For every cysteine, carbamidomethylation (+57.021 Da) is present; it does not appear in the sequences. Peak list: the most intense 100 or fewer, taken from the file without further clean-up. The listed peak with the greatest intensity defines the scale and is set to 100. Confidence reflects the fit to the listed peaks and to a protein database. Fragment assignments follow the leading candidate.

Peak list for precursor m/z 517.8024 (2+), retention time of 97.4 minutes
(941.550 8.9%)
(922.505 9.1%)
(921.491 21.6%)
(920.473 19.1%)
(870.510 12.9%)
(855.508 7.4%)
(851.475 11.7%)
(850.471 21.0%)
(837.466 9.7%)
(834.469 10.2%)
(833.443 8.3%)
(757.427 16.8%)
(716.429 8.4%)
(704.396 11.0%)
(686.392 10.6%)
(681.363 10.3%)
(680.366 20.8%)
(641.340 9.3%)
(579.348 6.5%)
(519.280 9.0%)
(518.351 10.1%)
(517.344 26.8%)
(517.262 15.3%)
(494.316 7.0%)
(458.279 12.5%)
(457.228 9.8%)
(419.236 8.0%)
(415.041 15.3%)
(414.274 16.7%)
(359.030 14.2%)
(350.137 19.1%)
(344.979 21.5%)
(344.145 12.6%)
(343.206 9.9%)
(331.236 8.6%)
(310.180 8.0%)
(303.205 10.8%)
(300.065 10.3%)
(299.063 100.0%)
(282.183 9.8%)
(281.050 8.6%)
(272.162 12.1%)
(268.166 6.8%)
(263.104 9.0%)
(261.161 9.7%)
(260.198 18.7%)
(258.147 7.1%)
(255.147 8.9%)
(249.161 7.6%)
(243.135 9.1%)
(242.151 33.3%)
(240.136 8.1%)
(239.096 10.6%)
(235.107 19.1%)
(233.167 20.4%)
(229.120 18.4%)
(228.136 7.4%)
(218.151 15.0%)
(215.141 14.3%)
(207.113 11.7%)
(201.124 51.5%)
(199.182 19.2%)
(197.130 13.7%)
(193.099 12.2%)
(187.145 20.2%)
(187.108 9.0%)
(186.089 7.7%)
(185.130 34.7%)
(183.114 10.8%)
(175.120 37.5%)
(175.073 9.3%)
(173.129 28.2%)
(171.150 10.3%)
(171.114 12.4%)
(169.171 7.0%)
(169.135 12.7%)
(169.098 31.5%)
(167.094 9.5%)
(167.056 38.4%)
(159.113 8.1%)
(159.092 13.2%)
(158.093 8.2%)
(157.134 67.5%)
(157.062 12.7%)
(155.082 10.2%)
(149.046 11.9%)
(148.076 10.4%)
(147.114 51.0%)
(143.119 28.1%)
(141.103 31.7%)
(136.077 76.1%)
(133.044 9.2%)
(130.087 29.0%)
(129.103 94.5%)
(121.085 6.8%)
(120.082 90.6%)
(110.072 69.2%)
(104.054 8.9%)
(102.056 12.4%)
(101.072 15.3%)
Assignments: 120.082: immonium F; 121.085: immonium F iso1; 129.103: y1-18; 130.087: y1-17; 147.114: y1; 157.134: a2; 185.130: b2; 201.124: y2-17; 218.151: y2; 240.136: int. GIS-18; 242.151: b3; 258.147: int. GIS; 331.236: y3; 350.137: int. SFD; 680.366: y6; 681.363: y6 iso1; 833.443: y8-17; 850.471: y8; 851.475: y8 iso1
Peptide: LAGISFDIAK - firm
Error: +9.1 ppm
Bonds covered: 6 of 9
Source protein: Spa2p (SPA2, A0A1D8PFH4)
Residues: 1427-1436
Protein's organism: Candida albicans
Precursor neutral mass: 1033.590 Da
Residues the ladder does not order: L1-A2, S5-D7

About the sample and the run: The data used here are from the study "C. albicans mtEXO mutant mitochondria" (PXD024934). The sample was taken from Candida albicans. Sample details: material: isolated mitochondria; extract: FASP trypsin digest. Digest: trypsin. Spectra from LTQ Orbitrap Elite, fragmentation method HCD.